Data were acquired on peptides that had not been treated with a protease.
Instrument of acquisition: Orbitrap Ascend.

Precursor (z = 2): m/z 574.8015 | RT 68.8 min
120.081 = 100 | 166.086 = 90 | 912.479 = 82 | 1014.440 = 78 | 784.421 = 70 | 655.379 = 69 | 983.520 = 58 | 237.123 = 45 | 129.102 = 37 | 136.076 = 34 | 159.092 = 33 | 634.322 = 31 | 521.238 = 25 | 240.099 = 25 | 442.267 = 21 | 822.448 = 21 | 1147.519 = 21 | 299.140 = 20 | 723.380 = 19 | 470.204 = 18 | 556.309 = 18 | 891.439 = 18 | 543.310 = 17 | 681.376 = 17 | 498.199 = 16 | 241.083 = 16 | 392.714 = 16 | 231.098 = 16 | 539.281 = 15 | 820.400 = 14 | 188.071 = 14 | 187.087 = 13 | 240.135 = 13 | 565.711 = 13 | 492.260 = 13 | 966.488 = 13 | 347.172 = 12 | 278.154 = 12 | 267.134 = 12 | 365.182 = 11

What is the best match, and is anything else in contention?
  KEAINVEQAF (confidence 99%)

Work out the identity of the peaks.
imm F = 120.081 | y1 = 166.086 | b8 = 912.479 | b7 = 784.421 | b6 = 655.379 | b9 = 983.520 | y2 = 237.123 | b4 = 442.267 | b5 = 556.309 | b7++ = 392.714 | b5-NH3 = 539.281 | b2-H2O = 240.135 | b9++ = 492.260 | b9-NH3 = 966.488 | y3-H2O = 347.172 | y3 = 365.182